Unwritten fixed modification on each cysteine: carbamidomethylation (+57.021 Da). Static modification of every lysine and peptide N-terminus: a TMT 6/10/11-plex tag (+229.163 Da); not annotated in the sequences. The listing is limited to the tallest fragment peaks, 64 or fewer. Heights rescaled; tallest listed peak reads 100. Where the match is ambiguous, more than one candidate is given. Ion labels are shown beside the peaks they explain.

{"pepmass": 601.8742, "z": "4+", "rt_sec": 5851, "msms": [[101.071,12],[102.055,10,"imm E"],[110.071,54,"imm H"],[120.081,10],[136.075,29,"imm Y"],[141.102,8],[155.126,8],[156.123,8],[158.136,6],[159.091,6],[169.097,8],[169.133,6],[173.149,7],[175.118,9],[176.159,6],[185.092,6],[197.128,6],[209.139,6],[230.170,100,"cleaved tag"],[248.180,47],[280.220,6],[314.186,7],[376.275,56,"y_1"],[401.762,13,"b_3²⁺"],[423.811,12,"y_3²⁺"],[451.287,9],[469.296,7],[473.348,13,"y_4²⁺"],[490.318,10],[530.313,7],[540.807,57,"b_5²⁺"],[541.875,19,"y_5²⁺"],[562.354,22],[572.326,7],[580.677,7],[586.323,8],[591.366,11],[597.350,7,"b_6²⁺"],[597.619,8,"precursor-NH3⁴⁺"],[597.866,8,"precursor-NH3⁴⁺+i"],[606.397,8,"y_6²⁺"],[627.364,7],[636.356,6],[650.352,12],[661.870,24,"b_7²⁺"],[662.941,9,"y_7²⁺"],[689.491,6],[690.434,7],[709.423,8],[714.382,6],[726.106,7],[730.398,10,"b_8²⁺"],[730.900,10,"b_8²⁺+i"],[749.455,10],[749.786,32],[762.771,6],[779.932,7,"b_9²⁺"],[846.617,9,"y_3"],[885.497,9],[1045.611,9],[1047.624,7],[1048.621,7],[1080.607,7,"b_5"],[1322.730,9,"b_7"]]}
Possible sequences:
  KTNYDIEHVIKK, probability 0.99
PTMs: only the fixed ones | Formula: C99[13C]16H190N22[15N]4O28 | Monoisotopic mass: 2403.4661 Da | Precursor mass error: +0.7 ppm | Order taken from the database: K1-N3, Y4-D5, I10-K11

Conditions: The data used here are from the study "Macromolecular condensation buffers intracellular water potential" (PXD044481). The sample under study is from Mus musculus. Conditions of this sample: material: primary lung fibroblasts; tmt channels: control, hypoosmotic, hyperosmotic, low temperature, high temperature (duplicates) mixed in one run. Enzymatic digestion was performed using trypsin. Setup: Q Exactive, HCD.